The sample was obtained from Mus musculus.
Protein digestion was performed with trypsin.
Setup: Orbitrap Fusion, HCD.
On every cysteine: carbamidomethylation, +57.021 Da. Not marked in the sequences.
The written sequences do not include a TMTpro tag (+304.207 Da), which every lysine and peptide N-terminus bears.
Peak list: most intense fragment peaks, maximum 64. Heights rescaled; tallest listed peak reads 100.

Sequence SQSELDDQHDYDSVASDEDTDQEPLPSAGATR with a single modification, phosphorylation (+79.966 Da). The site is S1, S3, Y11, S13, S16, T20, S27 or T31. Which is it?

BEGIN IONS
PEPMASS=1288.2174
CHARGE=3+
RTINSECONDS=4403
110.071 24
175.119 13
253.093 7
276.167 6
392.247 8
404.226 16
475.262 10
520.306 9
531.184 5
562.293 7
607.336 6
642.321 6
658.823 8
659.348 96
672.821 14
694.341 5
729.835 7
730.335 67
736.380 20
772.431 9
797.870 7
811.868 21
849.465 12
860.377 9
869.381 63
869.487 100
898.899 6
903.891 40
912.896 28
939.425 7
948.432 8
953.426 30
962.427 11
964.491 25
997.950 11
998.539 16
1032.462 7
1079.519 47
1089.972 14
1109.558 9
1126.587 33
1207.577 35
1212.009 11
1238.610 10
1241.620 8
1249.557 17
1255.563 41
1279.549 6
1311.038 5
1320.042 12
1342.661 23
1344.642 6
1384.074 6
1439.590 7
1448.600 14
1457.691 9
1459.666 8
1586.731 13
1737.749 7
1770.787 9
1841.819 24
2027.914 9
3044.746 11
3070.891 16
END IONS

S16 carries the modification: SQSELDDQHDYDSVAS[+79.9663]DEDTDQEPLPSAGATR. Judged by b13^2 at 912.896, b14^2 at 962.427 and b15^2 at 997.950, the fit is to S16 and not to S13. For y13 at 1342.661, y14 at 1457.691 and y15 at 1586.731, S16 gives a match and placement on T20 gives none. It is S16, and not Y11, that fits b11^2 at 811.868, b12^2 at 869.381 and b13^2 at 912.896.

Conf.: near certain, 98%
Annotation: 175.12 = y1; 276.17 = y2; 404.23 = y4; 475.26 = y5; 562.29 = y6; 659.35 = y7; 772.43 = y8; 869.49 = y9; 1126.59 = y11; 1241.62 = y12; 1342.66 = y13; 1457.69 = y14; 1586.73 = y15; 392.25 = b1; 520.31 = b2; 607.34 = b3; 736.38 = b4; 849.47 = b5; 964.49 = b6; 1079.52 = b7; 1207.58 = b8; 1344.64 = b9; 672.82 = b9^2; 1459.67 = b10; 730.34 = b10^2; 811.87 = b11^2; 1737.75 = b12; 869.38 = b12^2; 912.90 = b13^2; 962.43 = b14^2; 997.95 = b15^2; 642.32 = y7-NH3; 1109.56 = y11-NH3; 1770.79 = y17-H3PO4; 1841.82 = y18-H3PO4; 2027.91 = y20-H3PO4; 1279.55 = y24-H3PO4^2; 860.38 = b12-H2O^2; 903.89 = b13-H2O^2; 953.43 = b14-H2O^2; 1032.46 = b16-H3PO4^2; 1089.97 = b17-H3PO4^2; 1212.01 = b19-H3PO4^2; 1320.04 = b21-H3PO4^2; 1384.07 = b22-H3PO4^2; 1448.60 = b23-H3PO4^2; 1255.56 = precursor-H3PO4^3; 253.09 = HD internal; 531.18 = HDYD internal; 110.07 = imm H